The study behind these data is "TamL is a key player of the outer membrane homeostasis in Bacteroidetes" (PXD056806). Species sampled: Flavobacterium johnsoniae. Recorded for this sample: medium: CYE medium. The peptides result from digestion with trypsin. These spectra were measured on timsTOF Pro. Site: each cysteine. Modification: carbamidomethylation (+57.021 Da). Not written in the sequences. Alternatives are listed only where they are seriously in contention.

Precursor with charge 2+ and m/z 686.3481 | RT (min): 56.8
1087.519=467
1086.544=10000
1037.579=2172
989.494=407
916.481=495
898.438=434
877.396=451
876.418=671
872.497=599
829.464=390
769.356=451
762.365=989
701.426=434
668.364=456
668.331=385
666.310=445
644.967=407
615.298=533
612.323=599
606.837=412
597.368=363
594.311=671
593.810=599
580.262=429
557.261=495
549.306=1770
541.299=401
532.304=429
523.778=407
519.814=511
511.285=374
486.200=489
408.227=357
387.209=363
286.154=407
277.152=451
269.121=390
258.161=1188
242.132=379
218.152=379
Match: WVPLNDDLSNAK
Probability: 99%
Modified residues: none
Molecular formula: C61H94N16O20
Theoretical neutral mass: 1370.6830 Da
Cleavages seen: 6 of 11
Precursor neutral mass: 1370.682 Da
Order taken from the database: W1-V2, L8-N10, A11-K12
Peak labels: y2 +AK = 218.152, y5 +LSN = 532.304, y7 +DD = 762.365, y8 +N = 876.418, y9 +L = 989.494, y10 +P = 1086.544, b2 +WV = 286.154, a2 = 258.161, internal-PLNDDL = 668.331